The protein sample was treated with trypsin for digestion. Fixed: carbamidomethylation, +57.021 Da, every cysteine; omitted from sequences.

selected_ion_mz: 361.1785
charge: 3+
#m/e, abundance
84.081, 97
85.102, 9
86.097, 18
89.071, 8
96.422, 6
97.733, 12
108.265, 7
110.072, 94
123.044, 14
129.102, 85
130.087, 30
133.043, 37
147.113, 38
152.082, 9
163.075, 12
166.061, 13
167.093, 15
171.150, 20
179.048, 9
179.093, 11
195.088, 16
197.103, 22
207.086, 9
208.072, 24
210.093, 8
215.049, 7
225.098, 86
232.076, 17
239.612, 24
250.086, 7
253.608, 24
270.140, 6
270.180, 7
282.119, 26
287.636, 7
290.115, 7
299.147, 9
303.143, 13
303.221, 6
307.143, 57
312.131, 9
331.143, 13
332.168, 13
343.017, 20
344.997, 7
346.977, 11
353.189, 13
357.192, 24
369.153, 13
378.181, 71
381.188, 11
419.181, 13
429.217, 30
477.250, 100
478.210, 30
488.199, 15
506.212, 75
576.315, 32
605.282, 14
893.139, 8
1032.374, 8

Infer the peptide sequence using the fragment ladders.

The uncharged mass of the precursor at m/z 361.1785 (3+) is 1080.514 Da.

y ions read from the C-terminal end; the starting point is water plus a proton (19.018):
y1 147.113: +128.095 = K
y2 307.143: +160.030 = C(+57.02)
y3 378.181: +71.038 = A
y4 477.250: +99.069 = V
y5 576.315: +99.065 = V
Last y ion to whole peptide (MH+): 505.21 = an unresolved gap

The b series is read from the N-terminus and starts from a proton (1.007):
b2 225.098: +224.091 = possibly H + S (order not shown)
b3 312.131: +87.033 = S
b4 369.153: +57.022 = G
b5 506.212: +137.059 = H
b6 605.282: +99.070 = V

Result: [gap 224.091]SGHVVACK, incomplete where a mass is shown.

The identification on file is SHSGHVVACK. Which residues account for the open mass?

224.091 = SH (calculated 224.091)
Total: 1080.513 Da calculated, 1080.514 Da from the precursor.

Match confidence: very strong
Peak labels: y1 = 147.113, y2 = 307.143, y3 = 378.181, y4 = 477.250, y5 = 576.315, y6²⁺ = 357.192, y8²⁺ = 429.217, y9³⁺ = 332.168, b2 = 225.098, b3 = 312.131, b4 = 369.153, b5 = 506.212, b5²⁺ = 253.608, b6 = 605.282, b6²⁺ = 303.143, y1-H2O = 129.102, y1-NH3 = 130.087, y2-NH3 = 290.115, b2-H2O = 207.086, b5-H2O = 488.199, a2 = 197.103, internal-GH-CO = 167.093, internal-GH = 195.088, internal-AC = 232.076, internal-VVA = 270.180, internal-HSG = 282.119, internal-VAC = 331.143, internal-SGHV = 381.188, internal-HSGH = 419.181, imm. K-NH3 = 84.081, imm. H = 110.072, imm. C(cam) = 133.043